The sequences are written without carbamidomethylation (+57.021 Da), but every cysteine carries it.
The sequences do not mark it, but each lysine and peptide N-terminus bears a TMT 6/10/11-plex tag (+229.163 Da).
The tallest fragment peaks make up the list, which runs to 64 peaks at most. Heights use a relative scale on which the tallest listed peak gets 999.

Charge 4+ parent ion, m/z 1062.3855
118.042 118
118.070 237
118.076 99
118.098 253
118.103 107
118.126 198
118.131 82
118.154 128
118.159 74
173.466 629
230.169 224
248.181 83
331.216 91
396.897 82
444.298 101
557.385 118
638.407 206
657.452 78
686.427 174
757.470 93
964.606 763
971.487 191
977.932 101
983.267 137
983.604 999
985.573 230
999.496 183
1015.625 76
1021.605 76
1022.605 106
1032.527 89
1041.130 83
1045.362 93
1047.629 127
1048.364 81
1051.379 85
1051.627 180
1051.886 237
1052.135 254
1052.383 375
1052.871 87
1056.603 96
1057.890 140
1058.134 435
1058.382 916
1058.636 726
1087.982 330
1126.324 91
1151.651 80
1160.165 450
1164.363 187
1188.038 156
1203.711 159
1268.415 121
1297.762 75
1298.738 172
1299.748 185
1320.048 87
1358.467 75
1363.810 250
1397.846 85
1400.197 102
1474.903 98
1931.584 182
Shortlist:
1) TLLEAIDAIEPPKRPTDKPLRLPLQDVYK - 90%
Modifications: only the fixed ones; Calculated mass: 4245.5276 Da; Matched intensity: 56%; Neutral mass: 4245.513 Da
Ions assigned:
230.169	intact tag
331.216	b1
444.298	b2
557.385	b3
638.407	y3
686.427	b4
757.470	b5
964.606	y12(2+)
983.604	y19(3+)
985.573	b7
1052.135	b15(2+)
1056.603	b8
1057.890	prec-H2O(4+)
1058.134	prec-NH3(4+)
1058.382	prec-NH3(4+) 13C
1058.636	prec-NH3(4+) 13C2
1087.982	y22(3+)
1126.324	y23(3+)
1151.651	b17-NH3(2+)
1160.165	b17(2+)
1203.711	b26(3+)
1268.415	y27(3+)
1298.738	b10
1299.748	b10 13C
1474.903	y19(2+)

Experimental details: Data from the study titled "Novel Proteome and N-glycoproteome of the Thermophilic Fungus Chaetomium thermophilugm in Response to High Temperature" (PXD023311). The analysed material came from Thermochaetoides thermophila. Sample details: strain: CGMCC 3.17990; material: mycelium; medium: CCM medium; time: 3 days growth; temperature: 30, 50 and 55 °C mixed in one TMT set; fraction: 6. Digested with trypsin. Acquired on Q Exactive Plus with HCD.